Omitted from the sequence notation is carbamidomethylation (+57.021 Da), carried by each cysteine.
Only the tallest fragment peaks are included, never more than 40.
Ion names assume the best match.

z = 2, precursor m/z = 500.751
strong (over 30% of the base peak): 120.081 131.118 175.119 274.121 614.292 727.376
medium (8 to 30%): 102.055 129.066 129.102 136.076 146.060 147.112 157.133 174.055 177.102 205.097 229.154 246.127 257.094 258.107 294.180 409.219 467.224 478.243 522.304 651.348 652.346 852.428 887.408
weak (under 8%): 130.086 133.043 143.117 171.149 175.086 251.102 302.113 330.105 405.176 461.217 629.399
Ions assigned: 175.119: y1 +R, 467.224: y3 +YE, 614.292: y4 +F, 727.376: y5 +L, 887.408: y6 +C, 274.121: b2 +LC, 246.127: a2, 102.055: imm. E, 120.081: imm. F, 133.043: imm. C(cam), 136.076: imm. Y
Peptide: LCLFYER
Estimated confidence: confident
Mods: only the fixed ones; Molecular formula: C46H69N11O12S; Theoretical neutral mass: 999.4848 Da; Intensity explained: 54%; Cleavages seen: 5 of 6; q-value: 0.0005; Precursor neutral mass: 999.487 Da

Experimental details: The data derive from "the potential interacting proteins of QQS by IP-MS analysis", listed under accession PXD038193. The sample material stems from Arabidopsis thaliana. Sample conditions: material: anthers; time: flower stage 12-15; genotype: wild type; extract: anti-FLAG immunoprecipitation. Peptides were produced with trypsin as the protease. Mass spectrometer: LTQ. Fragmentation method: HCD.